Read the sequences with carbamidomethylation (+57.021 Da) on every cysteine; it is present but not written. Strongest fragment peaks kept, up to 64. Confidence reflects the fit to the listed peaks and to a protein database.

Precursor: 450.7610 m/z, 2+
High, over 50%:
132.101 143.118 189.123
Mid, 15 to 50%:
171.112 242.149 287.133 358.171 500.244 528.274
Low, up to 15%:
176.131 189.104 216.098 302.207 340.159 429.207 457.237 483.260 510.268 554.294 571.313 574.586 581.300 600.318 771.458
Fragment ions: [(132.101, "y1"), (189.123, "y2"), (302.207, "y3"), (171.112, "b2"), (242.149, "b3"), (457.237, "b5"), (528.274, "b6"), (510.268, "b6-H2O"), (581.300, "b7-H2O"), (143.118, "a2"), (216.098, "internal-SQ"), (287.133, "internal-ASQ"), (358.171, "internal-AASQ")]
Best hit: VAASQAALGL
Assignment confidence: 99%
Chemical formula: C39H69N11O13 | Error: -0.2 ppm | Share of listed intensity explained: 79% | Bonds covered: 7 of 9 | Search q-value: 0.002 | Protein match: Albumin (ALB, P02768) | Position in protein: 600-609

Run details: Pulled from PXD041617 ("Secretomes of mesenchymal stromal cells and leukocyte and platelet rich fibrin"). The biological material was derived from Homo sapiens. The peptides result from digestion with trypsin. Fragment spectra were generated by HCD and measured on LTQ Orbitrap Elite.